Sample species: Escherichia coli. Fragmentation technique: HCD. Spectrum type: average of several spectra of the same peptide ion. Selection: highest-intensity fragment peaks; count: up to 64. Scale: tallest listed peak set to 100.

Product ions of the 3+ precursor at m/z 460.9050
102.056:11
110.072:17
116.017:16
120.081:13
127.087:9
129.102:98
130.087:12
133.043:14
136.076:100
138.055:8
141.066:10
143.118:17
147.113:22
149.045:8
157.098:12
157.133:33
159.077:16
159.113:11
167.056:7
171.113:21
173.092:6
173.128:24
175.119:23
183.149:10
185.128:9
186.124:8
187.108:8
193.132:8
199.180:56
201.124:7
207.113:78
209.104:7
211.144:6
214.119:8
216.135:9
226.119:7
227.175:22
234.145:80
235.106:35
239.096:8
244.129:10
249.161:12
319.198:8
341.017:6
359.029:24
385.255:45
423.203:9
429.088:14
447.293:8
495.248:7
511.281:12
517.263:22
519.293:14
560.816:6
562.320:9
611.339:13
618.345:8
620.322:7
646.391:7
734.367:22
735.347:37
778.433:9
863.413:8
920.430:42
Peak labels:
102.06,Imm-E
129.10,y1-H2O
130.09,y1-NH3
136.08,Imm-Y
147.11,y1
201.12,y2-NH3
207.11,a2
235.11,b2
319.20,y3
423.20,y8-H2O++
447.29,y4
517.26,y10++
562.32,y5
734.37,y7
863.41,y8
920.43,y9
Putative peptide: AYILGEGDDKTAK
Certainty: high, 99%
Could also be: none in contention
PTMs: none
Calculated mass: 1379.6933 Da
Share of listed intensity explained: 40%
Backbone bonds with an ion: 9 of 12
Organism: Escherichia coli
Residues whose order the peaks leave open: A1-Y2, G7-D8, T11-A12